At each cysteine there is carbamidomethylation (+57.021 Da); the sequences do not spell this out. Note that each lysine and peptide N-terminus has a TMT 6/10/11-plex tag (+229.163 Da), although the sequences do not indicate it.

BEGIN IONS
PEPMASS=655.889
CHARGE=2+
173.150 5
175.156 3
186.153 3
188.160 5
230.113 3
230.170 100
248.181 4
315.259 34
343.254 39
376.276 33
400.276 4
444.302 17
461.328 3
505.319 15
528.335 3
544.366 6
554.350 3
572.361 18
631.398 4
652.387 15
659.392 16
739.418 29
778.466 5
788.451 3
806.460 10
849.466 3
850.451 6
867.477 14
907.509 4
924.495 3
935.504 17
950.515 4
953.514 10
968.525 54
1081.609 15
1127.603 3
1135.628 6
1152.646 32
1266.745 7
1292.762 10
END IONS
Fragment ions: intact tag 230.170, y_6+ 968.525, b_1+ 343.254, a_1+ 315.259, y_1+ 376.276, y_4+ 739.418, b_3+ 572.361, b_6+ 935.504, b_2+ 444.302, b_4+ 659.392, y_2+ 505.319, y_3+ 652.387, y_5+ 867.477, b_5+ 806.460, y_5-NH3+ 850.451, a_3+ 544.366, a_5+ 778.466, a_6+ 907.509, y_6-H2O+ 950.515, a_4+ 631.398, b_3-H2O+ 554.350, internal TQ 230.113, b_5-H2O+ 788.451, y_5-H2O+ 849.466
Proposed peptide: ITQSFEK, 99%
Formula: C54[13C]8H101N11[15N]2O17; Calculated monoisotopic mass: 1309.7647 Da; Share of listed intensity explained: 80%; Cleavages seen: 6 of 6; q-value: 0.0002

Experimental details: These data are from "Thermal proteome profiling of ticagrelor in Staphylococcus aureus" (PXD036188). Sample organism: Staphylococcus aureus. Experimental condition: tmt mix: ticagrelor doses and temperatures (2D thermal proteome profiling). Proteolysis: trypsin. MS/MS acquired on Q Exactive.